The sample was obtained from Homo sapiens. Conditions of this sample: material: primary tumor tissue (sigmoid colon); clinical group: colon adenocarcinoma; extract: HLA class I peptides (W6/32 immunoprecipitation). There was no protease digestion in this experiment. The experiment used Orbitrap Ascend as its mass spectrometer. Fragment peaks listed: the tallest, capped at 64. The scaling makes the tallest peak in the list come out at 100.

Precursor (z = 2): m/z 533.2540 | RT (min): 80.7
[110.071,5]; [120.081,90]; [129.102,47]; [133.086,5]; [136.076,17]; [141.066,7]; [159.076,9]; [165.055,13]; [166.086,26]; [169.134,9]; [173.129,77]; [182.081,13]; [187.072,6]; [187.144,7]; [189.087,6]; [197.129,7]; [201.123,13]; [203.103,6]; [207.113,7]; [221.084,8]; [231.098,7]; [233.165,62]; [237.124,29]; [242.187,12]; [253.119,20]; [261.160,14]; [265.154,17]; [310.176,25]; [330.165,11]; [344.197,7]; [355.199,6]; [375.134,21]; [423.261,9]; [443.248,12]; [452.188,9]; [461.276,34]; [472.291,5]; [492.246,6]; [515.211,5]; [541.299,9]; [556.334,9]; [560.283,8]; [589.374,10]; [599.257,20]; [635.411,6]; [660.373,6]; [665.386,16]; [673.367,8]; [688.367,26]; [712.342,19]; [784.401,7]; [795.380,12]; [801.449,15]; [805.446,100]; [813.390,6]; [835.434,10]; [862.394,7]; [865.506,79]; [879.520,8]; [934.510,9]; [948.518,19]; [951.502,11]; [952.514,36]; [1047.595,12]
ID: NAHEFITSF (high, 99%)
Monoisotopic mass: 1064.4927 Da; Error: +0.7 ppm; Bond coverage: 5 of 8; Protein: Mitochondrial potassium channel ATP-binding subunit (ABCB8, Q9NUT2); Position in protein: 589-597; Taxon: Homo sapiens; Stretches of unproven order: N1-E4
Peak labels:
120.081 Imm-F
166.086 y1
253.119 y2
599.257 b5
712.342 b6
795.380 b7-H2O
452.188 b4
813.390 b7
110.071 Imm-H
Probable co-eluting peptide: IFSEKPVFV/2 at m/z 533.30, with b2 261.160, y2 265.154, y4 461.276, y5 589.374, b7 801.449, y7 805.446, b8 948.518, y8 952.514